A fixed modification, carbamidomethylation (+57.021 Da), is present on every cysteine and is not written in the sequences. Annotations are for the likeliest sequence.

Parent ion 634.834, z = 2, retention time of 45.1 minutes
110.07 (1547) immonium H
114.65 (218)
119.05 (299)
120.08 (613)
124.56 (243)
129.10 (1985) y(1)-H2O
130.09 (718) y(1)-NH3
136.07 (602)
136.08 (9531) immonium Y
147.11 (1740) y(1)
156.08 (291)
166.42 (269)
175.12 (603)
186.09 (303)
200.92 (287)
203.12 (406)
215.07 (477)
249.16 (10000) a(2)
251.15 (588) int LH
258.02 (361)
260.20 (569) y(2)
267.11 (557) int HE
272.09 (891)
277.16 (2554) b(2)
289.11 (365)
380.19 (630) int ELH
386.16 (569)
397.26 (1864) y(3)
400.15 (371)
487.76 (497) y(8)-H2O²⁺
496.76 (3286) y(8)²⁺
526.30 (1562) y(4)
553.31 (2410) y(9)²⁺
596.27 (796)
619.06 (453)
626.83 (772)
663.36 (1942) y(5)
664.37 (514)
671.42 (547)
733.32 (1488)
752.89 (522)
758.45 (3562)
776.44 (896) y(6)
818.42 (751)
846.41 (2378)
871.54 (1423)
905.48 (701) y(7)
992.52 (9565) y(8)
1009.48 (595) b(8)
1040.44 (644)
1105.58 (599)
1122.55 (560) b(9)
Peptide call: YLSELHEHLK (confident)
PTMs: none; Chemical formula: C58H89N15O17; Calculated mass: 1267.6561 Da; Share of listed intensity explained: 72%; Backbone bonds with an ion: 9 of 9; Order taken from the database: none

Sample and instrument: Sampled organism(s): Homo sapiens. Spectra were acquired by HCD fragmentation.